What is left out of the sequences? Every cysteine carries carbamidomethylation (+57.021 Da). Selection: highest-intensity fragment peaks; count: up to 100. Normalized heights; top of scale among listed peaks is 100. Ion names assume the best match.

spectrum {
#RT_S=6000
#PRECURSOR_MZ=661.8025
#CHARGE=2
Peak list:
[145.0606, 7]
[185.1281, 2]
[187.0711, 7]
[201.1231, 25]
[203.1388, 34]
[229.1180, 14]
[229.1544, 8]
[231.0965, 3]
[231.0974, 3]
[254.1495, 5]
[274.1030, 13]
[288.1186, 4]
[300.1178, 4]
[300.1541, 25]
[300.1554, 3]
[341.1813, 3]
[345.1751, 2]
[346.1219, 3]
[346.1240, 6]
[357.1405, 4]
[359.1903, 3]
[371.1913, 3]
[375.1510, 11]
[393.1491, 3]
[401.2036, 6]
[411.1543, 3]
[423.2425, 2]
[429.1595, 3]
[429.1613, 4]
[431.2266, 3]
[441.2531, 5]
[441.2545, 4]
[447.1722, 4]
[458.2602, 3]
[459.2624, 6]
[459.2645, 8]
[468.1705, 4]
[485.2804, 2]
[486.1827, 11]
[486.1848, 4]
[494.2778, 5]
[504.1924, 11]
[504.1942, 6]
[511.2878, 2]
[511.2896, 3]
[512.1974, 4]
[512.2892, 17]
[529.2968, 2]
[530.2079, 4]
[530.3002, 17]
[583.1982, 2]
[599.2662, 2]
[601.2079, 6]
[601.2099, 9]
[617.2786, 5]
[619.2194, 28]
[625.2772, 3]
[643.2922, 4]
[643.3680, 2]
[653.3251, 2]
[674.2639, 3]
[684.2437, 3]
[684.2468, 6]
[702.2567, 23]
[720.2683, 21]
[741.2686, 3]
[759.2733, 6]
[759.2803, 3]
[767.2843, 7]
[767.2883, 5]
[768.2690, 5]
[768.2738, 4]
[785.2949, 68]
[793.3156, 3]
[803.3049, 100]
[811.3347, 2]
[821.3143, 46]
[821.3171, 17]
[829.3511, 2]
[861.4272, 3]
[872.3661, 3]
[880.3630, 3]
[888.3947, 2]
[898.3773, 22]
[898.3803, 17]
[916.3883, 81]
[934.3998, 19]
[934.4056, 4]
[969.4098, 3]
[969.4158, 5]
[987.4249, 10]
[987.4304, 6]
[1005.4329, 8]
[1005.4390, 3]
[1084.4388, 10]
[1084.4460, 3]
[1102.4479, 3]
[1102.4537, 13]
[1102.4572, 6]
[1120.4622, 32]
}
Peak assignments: 203.1388 is y_2, 145.0606 is b_2, 274.1030 is b_3, 375.1510 is b_4, 504.1942 is b_5, 619.2194 is b_6, 720.2683 is b_7, 821.3171 is b_8, 934.3998 is b_9, 1005.4390 is b_10, 1120.4622 is b_11, 185.1281 is y_2-H2O, 300.1554 is y_3-H2O, 371.1913 is y_4-H2O, 357.1405 is b_4-H2O, 486.1827 is b_5-H2O, 601.2099 is b_6-H2O, 702.2567 is b_7-H2O, 803.3049 is b_8-H2O, 916.3883 is b_9-H2O, 987.4249 is b_10-H2O, 1102.4537 is b_11-H2O, 793.3156 is a_8, 187.0711 is int(GE), 201.1231 is int(DL-CO), 229.1180 is int(DL), 231.0974 is int(ET), 288.1186 is int(GET), 346.1240 is int(TED), 401.2036 is int(TIAD), 447.1722 is int(TEDT)
Match: SGETEDTTIADLA
Match probability: 99%
Next best: n/a
Modified residues: none | Calculated mass: 1321.5885 Da | Explained intensity: 53% | Cleavages seen: 10 of 12 | Protein match: Enolase (eno, A0A2X0U5Q7) | Location: 386-398 | Precursor neutral mass: 1321.590 Da | Cleavage: one end was not made by the enzyme | Residues the ladder does not order: S1-G2, L12-A13

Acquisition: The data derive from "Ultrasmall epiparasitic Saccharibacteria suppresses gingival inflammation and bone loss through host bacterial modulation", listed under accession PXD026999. Organism: Schaalia odontolytica. Recorded for this sample: material: cell wall; medium: brain heart infusion (BHI) broth; time: 24 h growth; extract: mutanolysin-released cell wall proteins. The enzyme used for digestion was trypsin. Recorded on Orbitrap Fusion.